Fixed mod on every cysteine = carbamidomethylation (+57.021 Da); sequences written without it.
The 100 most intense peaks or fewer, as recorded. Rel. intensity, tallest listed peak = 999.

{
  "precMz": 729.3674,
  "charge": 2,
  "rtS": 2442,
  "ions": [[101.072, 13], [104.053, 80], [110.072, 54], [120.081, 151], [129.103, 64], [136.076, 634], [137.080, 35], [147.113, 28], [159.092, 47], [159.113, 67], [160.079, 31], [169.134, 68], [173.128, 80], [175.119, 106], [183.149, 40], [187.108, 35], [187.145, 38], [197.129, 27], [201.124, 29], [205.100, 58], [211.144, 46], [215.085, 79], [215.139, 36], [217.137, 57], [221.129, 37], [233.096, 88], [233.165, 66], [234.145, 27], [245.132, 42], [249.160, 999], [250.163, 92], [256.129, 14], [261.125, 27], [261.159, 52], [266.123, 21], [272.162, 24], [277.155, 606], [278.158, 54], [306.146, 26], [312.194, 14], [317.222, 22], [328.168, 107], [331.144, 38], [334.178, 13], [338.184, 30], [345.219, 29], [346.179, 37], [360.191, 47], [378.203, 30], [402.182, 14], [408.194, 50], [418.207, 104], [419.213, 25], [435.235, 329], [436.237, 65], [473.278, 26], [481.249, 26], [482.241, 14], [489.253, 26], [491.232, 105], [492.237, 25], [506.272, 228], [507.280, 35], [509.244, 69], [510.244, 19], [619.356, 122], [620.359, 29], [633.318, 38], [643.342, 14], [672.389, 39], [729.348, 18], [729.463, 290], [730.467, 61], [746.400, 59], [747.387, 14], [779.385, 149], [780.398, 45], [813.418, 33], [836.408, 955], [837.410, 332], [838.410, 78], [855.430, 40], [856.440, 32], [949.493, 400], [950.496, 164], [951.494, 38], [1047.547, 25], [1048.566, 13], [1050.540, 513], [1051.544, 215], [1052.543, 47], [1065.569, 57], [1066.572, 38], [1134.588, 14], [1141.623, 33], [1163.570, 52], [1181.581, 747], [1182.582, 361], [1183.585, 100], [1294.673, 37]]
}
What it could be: {"YIMTLGCLAPYR": 0.99}
Theoretical neutral mass: 1456.7207 Da | Backbone bonds with an ion: 11 of 11 | Protein match: N-alpha-acetyltransferase 50 (NAA50, Q9GZZ1) | Position in protein: 73-84 | Neutral mass: 1456.720 Da
Explained peaks:
ion	m/z
y1	175.119
y2	338.184
y3	435.235
y4	506.272
y5	619.356
y6	779.385
y7	836.408
y8	949.493
y9	1050.540
y10	1181.581
y11	1294.673
b2	277.155
b3	408.194
b4	509.244
y3-NH3	418.207
y10-H2O	1163.570
b4-H2O	491.232
a2	249.160
a4	481.249
internal-TL-CO	187.145
internal-TL-H2O	197.129
internal-MT-CO	205.100
internal-MT-H2O	215.085
internal-TL	215.139
internal-IM-CO	217.137
internal-MT	233.096
internal-IM	245.132
internal-PY	261.125
internal-TLG	272.162
internal-IMT-H2O	328.168
internal-LGC	331.144
internal-IMT	346.179
internal-GCLA	402.182
M immonium	104.053
Y immonium	136.076
Y immonium isotope	137.080
a2 isotope	250.163
b2 isotope	278.158
y3-NH3 isotope	419.213
y3 isotope	436.237
b4-H2O isotope	492.237
y4 isotope	507.280
b4 isotope	510.244
y5 isotope	620.359
y7 isotope	837.410
y7 2nd isotope	838.410
y8 isotope	950.496
y8 2nd isotope	951.494
y9 isotope	1051.544
y9 2nd isotope	1052.543
y10 isotope	1182.582
y10 2nd isotope	1183.585

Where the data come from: The sample is from Homo sapiens. The sample: run type: fraction series; strain: Hep3B; material: cells; health: hepatocellular carcinoma; method: Q Exactive, data-dependent LC-MS/MS; fraction: fraction 19. These are HCD spectra.